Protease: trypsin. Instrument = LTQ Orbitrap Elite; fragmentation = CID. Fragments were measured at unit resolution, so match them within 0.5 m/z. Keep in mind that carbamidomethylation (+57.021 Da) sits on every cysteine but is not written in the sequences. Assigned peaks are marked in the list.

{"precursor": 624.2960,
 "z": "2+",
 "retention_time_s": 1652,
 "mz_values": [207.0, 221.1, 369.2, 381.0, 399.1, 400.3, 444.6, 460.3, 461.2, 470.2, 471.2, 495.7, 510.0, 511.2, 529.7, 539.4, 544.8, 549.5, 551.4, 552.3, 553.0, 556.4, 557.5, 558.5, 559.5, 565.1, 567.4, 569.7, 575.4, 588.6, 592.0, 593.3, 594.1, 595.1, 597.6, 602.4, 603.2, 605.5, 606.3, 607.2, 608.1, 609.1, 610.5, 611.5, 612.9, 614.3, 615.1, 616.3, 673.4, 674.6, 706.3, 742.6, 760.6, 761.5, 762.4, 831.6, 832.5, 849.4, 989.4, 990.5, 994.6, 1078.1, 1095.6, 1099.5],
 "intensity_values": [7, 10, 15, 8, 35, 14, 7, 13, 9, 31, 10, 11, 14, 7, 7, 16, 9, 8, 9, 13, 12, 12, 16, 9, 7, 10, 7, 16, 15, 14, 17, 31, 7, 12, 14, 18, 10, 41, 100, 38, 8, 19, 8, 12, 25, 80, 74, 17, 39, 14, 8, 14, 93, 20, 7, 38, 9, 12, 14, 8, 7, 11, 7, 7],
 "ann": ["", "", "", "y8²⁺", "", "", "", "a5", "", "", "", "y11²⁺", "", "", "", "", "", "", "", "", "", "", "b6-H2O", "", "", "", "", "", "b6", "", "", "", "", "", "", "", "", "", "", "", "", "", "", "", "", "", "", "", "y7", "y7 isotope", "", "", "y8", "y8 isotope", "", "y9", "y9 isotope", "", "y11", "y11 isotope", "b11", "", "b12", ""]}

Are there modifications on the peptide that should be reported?
Yes (a heavy SILAC label on K13).

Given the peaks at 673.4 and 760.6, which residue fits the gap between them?
The gap equals 87.2 and corresponds to serine (S), which has a residue mass of 87.0.

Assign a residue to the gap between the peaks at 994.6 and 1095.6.
It works out to 101.0, which fits threonine (T) (residue mass 101.0).

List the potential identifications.
1. EESAASGGAAYTK[Label:13C(6)] - 99%

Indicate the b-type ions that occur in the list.
b6, b11 and b12.

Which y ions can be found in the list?
y7, y8, y9 and y11.

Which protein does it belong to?
Thyroid hormone receptor-associated protein 3 (THRAP3, Q9Y2W1), residues 334 to 346.

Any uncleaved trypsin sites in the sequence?
No missed sites.